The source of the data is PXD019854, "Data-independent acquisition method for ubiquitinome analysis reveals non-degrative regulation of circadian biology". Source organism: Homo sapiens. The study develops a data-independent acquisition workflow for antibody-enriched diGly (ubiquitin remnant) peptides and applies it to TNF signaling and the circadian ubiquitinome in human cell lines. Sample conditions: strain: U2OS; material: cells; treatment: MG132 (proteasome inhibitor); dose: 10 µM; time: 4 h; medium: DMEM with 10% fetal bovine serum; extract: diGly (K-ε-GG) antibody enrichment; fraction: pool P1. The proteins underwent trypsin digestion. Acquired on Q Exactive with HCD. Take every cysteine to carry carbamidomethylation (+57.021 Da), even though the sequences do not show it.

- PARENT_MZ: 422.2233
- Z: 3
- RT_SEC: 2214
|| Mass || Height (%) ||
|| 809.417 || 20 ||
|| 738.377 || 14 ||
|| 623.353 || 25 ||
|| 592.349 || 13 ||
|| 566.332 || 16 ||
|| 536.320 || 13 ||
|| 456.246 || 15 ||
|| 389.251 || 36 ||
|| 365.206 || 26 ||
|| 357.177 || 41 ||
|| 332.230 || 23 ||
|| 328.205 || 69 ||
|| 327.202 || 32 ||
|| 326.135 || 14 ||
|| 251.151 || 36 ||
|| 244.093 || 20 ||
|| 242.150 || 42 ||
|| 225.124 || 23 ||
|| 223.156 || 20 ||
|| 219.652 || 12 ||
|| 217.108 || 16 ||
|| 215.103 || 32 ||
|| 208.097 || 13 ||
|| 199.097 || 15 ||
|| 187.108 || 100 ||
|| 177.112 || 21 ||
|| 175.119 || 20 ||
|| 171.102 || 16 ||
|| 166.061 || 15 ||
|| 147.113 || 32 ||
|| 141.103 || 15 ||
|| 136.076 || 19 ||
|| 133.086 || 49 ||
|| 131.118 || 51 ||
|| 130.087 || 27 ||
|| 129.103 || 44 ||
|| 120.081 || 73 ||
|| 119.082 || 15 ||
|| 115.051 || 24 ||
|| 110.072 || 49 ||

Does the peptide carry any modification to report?
Yes, it has a diglycine remnant of ubiquitin on K9.

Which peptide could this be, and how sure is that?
{"LQDVADSFK(gg)K": "99%"}

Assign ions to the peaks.
120.081: imm F; 129.103: y1-H2O; 130.087: y1-NH3; 147.113: y1; 225.124: b2-NH3; 242.150: b2; 357.177: b3; 389.251: y2; 456.246: b4; 536.320: y3; 623.353: y4; 738.377: y5; 809.417: y6

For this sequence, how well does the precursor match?
Calculated m/z: 422.2226; error: +1.7 ppm.

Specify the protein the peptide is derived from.
RANBP2-like and GRIP domain-containing protein 1 (RGPD1, P0DJD0), residues 1434 to 1443 (shared; other genes: 6).